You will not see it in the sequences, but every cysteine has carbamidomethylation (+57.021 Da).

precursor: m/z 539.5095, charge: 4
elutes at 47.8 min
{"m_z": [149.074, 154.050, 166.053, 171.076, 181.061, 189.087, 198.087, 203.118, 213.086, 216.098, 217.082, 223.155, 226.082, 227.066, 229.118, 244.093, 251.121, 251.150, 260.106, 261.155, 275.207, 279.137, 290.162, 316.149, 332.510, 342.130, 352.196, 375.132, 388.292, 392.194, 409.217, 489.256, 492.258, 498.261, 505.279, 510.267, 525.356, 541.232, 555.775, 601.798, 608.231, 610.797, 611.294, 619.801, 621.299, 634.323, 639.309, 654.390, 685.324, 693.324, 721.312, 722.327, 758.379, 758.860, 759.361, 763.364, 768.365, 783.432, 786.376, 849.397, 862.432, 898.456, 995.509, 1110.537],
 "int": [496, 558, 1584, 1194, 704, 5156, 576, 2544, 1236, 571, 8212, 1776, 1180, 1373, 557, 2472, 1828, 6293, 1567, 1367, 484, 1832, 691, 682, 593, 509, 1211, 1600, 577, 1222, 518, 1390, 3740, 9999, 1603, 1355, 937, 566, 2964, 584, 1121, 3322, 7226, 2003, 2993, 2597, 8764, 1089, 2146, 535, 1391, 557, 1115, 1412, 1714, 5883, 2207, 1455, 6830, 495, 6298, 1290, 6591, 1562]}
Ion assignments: {"y2": 275.207, "y3": 388.292, "y4": 525.356, "y5": 654.390, "y6": 783.432, "y7": 898.456, "y8": 995.509, "y8 2+": 498.261, "y8 3+": 332.510, "y9": 1110.537, "y9 2+": 555.775, "y10 2+": 619.801, "y11 2+": 685.324, "y12 2+": 758.860, "b2": 251.150, "b3": 352.196, "b4": 409.217, "b5": 510.267, "b6": 639.309, "b7": 786.376, "y8-H2O 2+": 489.256, "y10-H2O 2+": 610.797, "y10-NH3 2+": 611.294, "b5-H2O": 492.258, "b6-H2O": 621.299, "b7-H2O": 768.365, "a2": 223.155, "a7": 758.379, "internal DP": 213.086, "internal QD-CO": 216.098, "internal QD": 244.093, "internal MQ": 260.106, "internal PDE": 342.130, "internal MQD": 375.132, "internal PDEEH": 608.231, "internal PDEEHL": 721.312, "y12 2+ M+1": 759.361}
Plausible peptides:
#1 HLTGTEFMQDPDEEHLKK - high
PTMs: none
Calculated mass: 2154.0052 Da
Explained intensity: 65%
Cleavages seen: 15 of 17
Source protein: PDZ and LIM domain protein 7 (PDLIM7, Q9NR12)
Residues: 172-189
Measured neutral mass: 2154.009 Da
Residues the ladder does not order: H1-L2

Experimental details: Sampled organism(s): Homo sapiens. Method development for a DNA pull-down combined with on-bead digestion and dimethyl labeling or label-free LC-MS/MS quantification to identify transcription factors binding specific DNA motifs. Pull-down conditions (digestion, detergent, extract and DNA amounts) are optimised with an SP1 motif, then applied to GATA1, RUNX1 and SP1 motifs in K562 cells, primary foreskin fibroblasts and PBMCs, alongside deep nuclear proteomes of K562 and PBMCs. Experimental condition: material: peripheral blood mononuclear cell nuclear extract; treatment: none (nuclear proteome); extract: nuclear extract, FASP digest; method: label-free, SAX fractionation; fraction: SAX pH 4. Fragmentation | HCD.